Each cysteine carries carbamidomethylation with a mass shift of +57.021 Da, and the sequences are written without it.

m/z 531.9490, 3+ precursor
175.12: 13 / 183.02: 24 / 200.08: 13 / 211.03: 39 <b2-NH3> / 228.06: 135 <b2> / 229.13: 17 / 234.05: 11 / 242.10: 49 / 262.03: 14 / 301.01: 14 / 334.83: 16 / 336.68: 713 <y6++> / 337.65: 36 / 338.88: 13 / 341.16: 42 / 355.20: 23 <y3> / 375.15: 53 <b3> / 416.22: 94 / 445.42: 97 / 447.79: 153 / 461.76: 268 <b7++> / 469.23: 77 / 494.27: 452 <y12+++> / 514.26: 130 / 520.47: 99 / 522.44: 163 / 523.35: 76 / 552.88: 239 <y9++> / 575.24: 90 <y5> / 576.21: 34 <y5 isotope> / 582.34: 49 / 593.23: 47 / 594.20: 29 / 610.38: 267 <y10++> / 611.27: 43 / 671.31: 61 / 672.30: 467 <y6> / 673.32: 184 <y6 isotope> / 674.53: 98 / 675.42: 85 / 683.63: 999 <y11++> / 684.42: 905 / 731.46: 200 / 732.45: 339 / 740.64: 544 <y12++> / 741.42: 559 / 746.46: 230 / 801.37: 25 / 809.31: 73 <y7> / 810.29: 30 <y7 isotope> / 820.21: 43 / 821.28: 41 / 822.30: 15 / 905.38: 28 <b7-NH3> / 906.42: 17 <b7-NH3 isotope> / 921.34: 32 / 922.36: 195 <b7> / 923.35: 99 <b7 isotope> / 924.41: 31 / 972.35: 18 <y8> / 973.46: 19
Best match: INFDK[Label:2H(4)]YHPGYFGK[Label:2H(4)]
Certainty: firm, 99%
Alternatives: n/a
Precursor mass error: +1.5 ppm
Matched intensity: 55%
Bonds covered: 9 of 12
Source protein: Large ribosomal subunit protein uL15 (RPL27A, P46776)
Position in protein: 43-55
Species: Homo sapiens

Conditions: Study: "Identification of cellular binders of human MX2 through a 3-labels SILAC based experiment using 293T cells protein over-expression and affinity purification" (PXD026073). Source organism: Homo sapiens. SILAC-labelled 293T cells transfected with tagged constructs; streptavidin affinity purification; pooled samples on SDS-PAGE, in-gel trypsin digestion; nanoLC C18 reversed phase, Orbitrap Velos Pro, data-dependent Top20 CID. Sample conditions: strain: 293T; material: cell lysate; extract: streptavidin affinity purification. Protease for the digest: trypsin. Instrument = LTQ Orbitrap Velos. Fragment m/z values are accurate only to about 0.5.